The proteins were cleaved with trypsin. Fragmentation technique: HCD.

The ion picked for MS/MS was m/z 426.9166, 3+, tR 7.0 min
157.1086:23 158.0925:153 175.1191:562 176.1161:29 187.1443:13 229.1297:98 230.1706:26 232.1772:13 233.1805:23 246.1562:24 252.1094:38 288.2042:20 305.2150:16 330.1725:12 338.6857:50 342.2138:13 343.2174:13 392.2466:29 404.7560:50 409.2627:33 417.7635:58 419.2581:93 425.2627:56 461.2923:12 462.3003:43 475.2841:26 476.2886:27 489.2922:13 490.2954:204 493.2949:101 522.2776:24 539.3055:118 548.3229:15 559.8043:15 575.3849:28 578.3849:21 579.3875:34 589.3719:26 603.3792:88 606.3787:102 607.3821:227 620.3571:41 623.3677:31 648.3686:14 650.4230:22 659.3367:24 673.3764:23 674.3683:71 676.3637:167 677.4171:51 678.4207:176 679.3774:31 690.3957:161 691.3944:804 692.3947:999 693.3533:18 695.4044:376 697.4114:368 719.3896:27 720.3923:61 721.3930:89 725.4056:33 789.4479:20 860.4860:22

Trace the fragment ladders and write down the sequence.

Converting the precursor at m/z 426.9166 (3+) to neutral mass gives 1277.728 Da.

Take water plus a proton (19.018) as the start and read the y series from the C-terminus:
y1 175.1191: +156.1013 = R
y2 288.2042: +113.0851 = L/I
y3 425.2627: +137.0585 = H
y4 539.3055: +114.0428 = N
y5 676.3637: +137.0582 = H
y6 789.4479: +113.0842 = L/I
y7 860.4860: +71.0381 = A
Subtract the last y ion from the whole peptide (MH+): 418.25 = N with the terminal +304.21

b series | from N-terminus | start H+ (1.007):
b1 419.2581: +418.2508 = N with the terminal +304.21
b2 490.2954: +71.0373 = A
b3 603.3792: +113.0838 = L/I

So the match is [+304.2071]-NAIHNHIR, and its mass works out to 1277.728 Da. Caveat: nothing in these steps tells L from I.

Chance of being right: 0.99
Peak labels: y1-H2O 157.11, y1-NH3 158.09, y1 175.12, y2 288.20, cleaved tag 305.22, y5-NH3++ 330.17, y5++ 338.69, b1 419.26, y3 425.26, a2 462.30, b2 490.30, y4-NH3 522.28, y4 539.31, a3 575.38, b3 603.38, y5-NH3 659.34, y5 676.36, y6 789.45, y7 860.49